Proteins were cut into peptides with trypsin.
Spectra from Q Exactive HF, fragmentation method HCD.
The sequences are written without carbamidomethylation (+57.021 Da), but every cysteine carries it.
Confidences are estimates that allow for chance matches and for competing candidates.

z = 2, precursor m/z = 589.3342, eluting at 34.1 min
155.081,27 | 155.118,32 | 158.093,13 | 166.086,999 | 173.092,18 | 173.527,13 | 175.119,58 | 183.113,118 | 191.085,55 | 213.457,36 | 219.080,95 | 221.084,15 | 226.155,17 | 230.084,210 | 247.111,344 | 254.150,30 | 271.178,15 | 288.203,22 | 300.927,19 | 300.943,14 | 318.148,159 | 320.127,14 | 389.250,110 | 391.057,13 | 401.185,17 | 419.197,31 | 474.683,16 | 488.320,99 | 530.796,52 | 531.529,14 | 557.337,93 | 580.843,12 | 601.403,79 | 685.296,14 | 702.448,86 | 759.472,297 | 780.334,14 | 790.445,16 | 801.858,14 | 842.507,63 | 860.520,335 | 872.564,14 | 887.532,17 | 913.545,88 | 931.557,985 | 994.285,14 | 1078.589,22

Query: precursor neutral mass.
The expression (m/z − 1.00728) × 2 evaluates to 1176.654 Da.

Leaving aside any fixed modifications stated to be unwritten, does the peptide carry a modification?
Yes. Mods: oxidation on M2.

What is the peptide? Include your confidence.
VM[Oxidation]ATGTIVTLR (99%)

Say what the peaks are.
m/z 175.12: y1
m/z 288.20: y2
m/z 389.25: y3
m/z 488.32: y4
m/z 601.40: y5
m/z 702.45: y6
m/z 759.47: y7
m/z 860.52: y8
m/z 931.56: y9
m/z 1078.59: y10
m/z 247.11: b2
m/z 318.15: b3
m/z 419.20: b4
m/z 158.09: y1-NH3
m/z 271.18: y2-NH3
m/z 842.51: y8-H2O
m/z 913.55: y9-H2O
m/z 530.80: y10-H2O^2
m/z 183.11: b2-CH4SO
m/z 254.15: b3-CH4SO
m/z 401.19: b4-H2O
m/z 557.34: precursor-CH4SO^2
m/z 155.08: internal-AT-H2O
m/z 173.09: internal-AT
m/z 191.09: internal-M[Oxidation]A-CO
m/z 219.08: internal-M[Oxidation]A
m/z 320.13: internal-M[Oxidation]AT